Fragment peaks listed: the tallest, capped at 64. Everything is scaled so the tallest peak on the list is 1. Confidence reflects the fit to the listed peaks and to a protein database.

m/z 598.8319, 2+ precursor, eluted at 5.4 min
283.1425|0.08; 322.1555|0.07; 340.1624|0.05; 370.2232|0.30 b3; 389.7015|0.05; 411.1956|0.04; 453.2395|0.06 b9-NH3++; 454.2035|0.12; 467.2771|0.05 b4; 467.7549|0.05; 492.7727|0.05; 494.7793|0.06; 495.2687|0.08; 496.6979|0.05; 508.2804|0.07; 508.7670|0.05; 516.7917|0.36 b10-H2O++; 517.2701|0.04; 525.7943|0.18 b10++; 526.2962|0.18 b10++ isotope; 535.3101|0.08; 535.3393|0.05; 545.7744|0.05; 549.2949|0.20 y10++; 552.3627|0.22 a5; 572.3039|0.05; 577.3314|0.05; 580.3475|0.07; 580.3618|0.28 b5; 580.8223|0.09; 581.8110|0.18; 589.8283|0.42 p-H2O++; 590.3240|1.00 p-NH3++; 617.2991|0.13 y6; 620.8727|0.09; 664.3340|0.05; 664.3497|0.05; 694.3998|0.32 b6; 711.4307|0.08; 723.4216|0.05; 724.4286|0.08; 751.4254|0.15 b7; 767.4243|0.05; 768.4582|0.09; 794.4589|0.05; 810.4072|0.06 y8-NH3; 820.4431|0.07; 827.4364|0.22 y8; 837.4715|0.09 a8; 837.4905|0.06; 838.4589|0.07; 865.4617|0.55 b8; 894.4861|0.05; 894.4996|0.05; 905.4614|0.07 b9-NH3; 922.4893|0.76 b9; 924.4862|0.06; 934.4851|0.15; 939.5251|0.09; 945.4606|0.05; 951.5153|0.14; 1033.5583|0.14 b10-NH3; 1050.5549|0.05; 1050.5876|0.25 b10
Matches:
  VNRPINGNGKQ	0.99
Modifications: none | Molecular formula: C49H85N19O16 | Calculated monoisotopic mass: 1195.6422 Da | Error: +5.9 ppm | Intensity explained: 68% | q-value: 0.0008 | Observed mass: 1195.649 Da

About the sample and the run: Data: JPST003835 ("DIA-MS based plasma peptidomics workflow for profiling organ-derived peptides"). The sample was prepared from Mus musculus. The sample: material: liver; extract: endogenous peptide extract. Note that the peptides were measured with no protease digestion. The mass spectrometer used for acquisition was timsTOF HT.